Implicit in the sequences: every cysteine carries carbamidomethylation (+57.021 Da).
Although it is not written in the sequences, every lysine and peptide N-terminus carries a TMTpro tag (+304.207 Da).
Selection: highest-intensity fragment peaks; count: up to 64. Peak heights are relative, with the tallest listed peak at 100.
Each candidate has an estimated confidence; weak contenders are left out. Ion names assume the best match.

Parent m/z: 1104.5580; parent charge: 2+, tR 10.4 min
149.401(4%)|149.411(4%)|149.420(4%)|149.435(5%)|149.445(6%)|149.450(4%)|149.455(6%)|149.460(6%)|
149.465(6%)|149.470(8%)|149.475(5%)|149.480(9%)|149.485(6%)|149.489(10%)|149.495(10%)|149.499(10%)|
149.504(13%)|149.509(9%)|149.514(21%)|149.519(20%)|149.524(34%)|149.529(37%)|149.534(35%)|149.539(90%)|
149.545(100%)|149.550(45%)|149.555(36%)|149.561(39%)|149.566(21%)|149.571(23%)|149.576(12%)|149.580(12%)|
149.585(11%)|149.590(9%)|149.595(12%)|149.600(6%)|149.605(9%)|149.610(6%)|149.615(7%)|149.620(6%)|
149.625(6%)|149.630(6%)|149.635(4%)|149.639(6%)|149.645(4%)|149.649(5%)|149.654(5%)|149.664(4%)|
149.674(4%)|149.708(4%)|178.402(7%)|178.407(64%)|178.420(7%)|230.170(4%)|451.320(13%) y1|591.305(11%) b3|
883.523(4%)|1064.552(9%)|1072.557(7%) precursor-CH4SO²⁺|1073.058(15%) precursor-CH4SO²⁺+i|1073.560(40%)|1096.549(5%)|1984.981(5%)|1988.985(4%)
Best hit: NGDGSM[+15.9949]SQTQSGSTVK (confidence 25%) or none of these (confidence 75%)
Measured neutral mass: 2207.101 Da

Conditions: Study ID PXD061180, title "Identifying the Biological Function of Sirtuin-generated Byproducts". The sample was prepared from Homo sapiens. Recorded for this sample: strain: HCT116; material: cell lysate; extract: soluble fraction after 48-58 °C heat gradient; multiplexed treatments: water control, O-acetyl-ADP-ribose, ADP-ribose, nicotinamide, NAD, AMP (1 mM each). Proteins were digested with trypsin. Run on Orbitrap Fusion Lumos, fragmented with HCD.